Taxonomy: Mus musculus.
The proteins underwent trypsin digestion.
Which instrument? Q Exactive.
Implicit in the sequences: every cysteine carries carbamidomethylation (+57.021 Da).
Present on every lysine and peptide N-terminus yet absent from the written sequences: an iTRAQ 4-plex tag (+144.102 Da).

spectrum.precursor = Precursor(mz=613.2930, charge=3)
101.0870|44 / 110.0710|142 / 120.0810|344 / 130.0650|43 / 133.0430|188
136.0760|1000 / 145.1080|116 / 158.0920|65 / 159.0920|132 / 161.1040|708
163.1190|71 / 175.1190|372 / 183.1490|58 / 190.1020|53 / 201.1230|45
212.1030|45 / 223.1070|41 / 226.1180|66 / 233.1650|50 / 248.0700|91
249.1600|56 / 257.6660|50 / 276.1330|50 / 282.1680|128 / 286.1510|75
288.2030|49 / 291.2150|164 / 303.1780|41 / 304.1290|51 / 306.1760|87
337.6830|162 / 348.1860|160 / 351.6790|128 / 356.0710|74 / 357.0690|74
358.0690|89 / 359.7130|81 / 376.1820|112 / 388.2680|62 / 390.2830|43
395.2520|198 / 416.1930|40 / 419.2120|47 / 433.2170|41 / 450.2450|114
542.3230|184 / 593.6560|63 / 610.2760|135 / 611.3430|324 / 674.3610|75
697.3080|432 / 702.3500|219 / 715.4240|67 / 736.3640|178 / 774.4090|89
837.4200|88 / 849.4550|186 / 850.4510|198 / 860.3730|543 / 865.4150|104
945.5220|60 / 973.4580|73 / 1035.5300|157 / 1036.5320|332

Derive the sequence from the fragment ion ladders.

With a charge of 3+, the precursor at m/z 613.2930 amounts to 1836.857 Da as a neutral molecule.

y series, C-terminal end first, starting from the mass of water plus a proton (19.018):
y1 175.1190: +156.1012 = R
y2 303.1780: +128.0590 = Q
y3 450.2450: +147.0670 = F
y4 610.2760: +160.0310 = C(+57.02)
y5 697.3080: +87.0320 = S
y6 860.3730: +163.0650 = Y
y7 973.4580: +113.0850 = L/I
Last y ion to whole peptide (MH+): 864.41 = an unresolved gap

b fragments, read from the N-terminus, starting with one proton (1.007):
b1 282.1680: +281.1607 = H with the terminal +144.10
b2 395.2520: +113.0840 = L/I
b3 542.3230: +147.0710 = F
b4 702.3500: +160.0270 = C(+57.02)
b5 865.4150: +163.0650 = Y

Peptide match HIFCYLYSCFQR; calc. mass 1836.856 Da. The mass differences alone cannot distinguish L from I.

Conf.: 99%
Marked peaks: imm Y at 136.08; y(6) at 860.37; y(5) at 697.31; y(1) at 175.12; imm F at 120.08; b(4) at 702.35; b(2) at 395.25; imm C(cam) at 133.04; b(3) at 542.32; imm H at 110.07; y(4) at 610.28; b(1) at 282.17; b(4)^2 at 351.68; tag ion at 145.11; y(3) at 450.25; b(5) at 865.42; internal-SC at 248.07; a(5) at 837.42; a(4) at 674.36; y(2)-NH3 at 286.15; y(7) at 973.46; y(1)-NH3 at 158.09; internal-FQ at 276.13; y(2) at 303.18